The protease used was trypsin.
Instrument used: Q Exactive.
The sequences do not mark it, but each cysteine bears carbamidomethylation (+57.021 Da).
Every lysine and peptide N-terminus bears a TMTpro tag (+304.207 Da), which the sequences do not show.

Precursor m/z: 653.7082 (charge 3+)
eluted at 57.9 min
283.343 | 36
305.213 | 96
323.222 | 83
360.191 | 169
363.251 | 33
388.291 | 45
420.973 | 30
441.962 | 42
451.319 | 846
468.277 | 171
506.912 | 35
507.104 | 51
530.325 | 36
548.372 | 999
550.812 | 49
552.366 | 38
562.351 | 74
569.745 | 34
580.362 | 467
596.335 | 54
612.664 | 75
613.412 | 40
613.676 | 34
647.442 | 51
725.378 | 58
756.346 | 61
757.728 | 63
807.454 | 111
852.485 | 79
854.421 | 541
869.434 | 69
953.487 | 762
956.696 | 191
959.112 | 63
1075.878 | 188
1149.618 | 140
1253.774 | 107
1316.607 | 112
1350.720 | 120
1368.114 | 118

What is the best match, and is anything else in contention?
YQEEVPVYVPK 99%

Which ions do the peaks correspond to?
305.213	whole tag
360.191	PVY internal
451.319	y1
468.277	b1
548.372	y2
596.335	b2
647.442	y3
725.378	b3
854.421	b4
953.487	b5
1149.618	b7

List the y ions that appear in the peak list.
y1, y2 and y3.